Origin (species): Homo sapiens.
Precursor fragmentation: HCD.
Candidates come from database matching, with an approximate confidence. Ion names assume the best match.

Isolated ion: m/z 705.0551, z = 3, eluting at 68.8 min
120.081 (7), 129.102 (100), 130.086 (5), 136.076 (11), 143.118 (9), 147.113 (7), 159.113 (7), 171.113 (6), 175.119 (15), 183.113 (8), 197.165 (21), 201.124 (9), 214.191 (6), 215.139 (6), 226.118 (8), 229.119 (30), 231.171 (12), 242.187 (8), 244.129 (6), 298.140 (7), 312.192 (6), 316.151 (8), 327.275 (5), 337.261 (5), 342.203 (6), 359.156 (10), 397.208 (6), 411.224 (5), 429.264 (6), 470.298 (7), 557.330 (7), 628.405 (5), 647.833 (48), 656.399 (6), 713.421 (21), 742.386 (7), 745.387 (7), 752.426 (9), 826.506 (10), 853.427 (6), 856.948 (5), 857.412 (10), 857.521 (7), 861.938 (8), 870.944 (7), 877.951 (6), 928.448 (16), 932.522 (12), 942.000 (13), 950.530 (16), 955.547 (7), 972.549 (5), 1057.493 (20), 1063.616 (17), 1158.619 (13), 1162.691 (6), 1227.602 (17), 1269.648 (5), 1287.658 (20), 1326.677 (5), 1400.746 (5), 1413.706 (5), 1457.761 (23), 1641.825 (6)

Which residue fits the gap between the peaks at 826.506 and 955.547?
Spacing 129.041 -> glutamate (E), residue mass 129.043.

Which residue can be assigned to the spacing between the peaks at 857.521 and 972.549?
A difference of 115.028 is observed; it matches aspartate (D), residue mass 115.027.

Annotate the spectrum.
y13+: 1457.761
b7+: 713.421
y11+: 1287.658
b17++: 942.000
y10+: 1158.619
y2+: 231.171
int(DSVG): 359.156
b8+: 826.506
int(SVG-H2O): 226.118
int(LDS): 316.151
b2+: 242.187
b5+: 557.330
y16-H2O++: 870.944
int(LDS-H2O): 298.140
b4+: 470.298
b9+: 955.547
y7+: 857.521
a2+: 214.191
b6+: 656.399
int(ILD): 342.203
int(SVG): 244.129
y7++: 429.264
b16++: 877.951
y11-H2O+: 1269.648
y8+: 972.549
y12+: 1400.746
a3+: 327.275
a6+: 628.405
b3-H2O+: 337.261

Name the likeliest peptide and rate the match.
KILDSVGIEADDDRLNKVI
Confidence in the match: almost certain

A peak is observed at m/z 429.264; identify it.
The ion y7++ gives the peak at m/z 429.264; it corresponds to the last 7 residues (DRLNKVI), charge 2+.

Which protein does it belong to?
Large ribosomal subunit protein P2 (RPLP2, P05387), residues 25 to 43.

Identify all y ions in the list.
y2, y7, y8, y10, y11, y12 and y13.

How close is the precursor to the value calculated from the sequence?
The error is +0.4 ppm relative to the theoretical m/z of 705.0548.